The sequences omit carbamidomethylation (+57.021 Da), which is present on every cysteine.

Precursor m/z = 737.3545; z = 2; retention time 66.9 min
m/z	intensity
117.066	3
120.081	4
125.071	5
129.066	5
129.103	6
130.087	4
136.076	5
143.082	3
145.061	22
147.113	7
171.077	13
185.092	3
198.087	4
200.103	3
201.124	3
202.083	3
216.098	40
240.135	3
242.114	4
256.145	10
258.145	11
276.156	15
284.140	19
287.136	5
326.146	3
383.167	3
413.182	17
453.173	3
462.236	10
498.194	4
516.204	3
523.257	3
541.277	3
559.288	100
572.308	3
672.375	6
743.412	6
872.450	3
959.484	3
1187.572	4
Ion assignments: 117.066 [a2] | 129.066 [internal-GA] | 129.103 [y1-H2O] | 130.087 [y1-NH3] | 143.082 [internal-AA] | 145.061 [b2] | 147.113 [y1] | 198.087 [b3-H2O] | 200.103 [internal-GAA] | 202.083 [internal-NS] | 216.098 [b3] | 256.145 [internal-PW-CO] | 258.145 [y2-H2O] | 276.156 [y2] | 284.140 [internal-PW] | 287.136 [b4] | 326.146 [b5-H2O] | 383.167 [b6-H2O] | 413.182 [internal-PWE] | 462.236 [y3] | 498.194 [b7-NH3] | 541.277 [y4-H2O] | 559.288 [y4] | 672.375 [y5] | 743.412 [y6] | 872.450 [y7] | 959.484 [y8] | 1187.572 [y11]
Candidate: SGAAGGNSEAIPWEK
Est. probability: 0.99
Not ruled out: -
Precursor error: +3.3 ppm
Share of listed intensity explained: 86%
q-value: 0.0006
Measured neutral mass: 1472.694 Da
Cleavage: one end was not made by the enzyme
Residues the ladder does not order: S1-G2, G5-N7

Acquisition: Sample details: organism: Montipora capitata; material: coral tissue and skeletal matrix. Proteins were digested with trypsin. MS2 spectra: HCD, acquired on Q Exactive.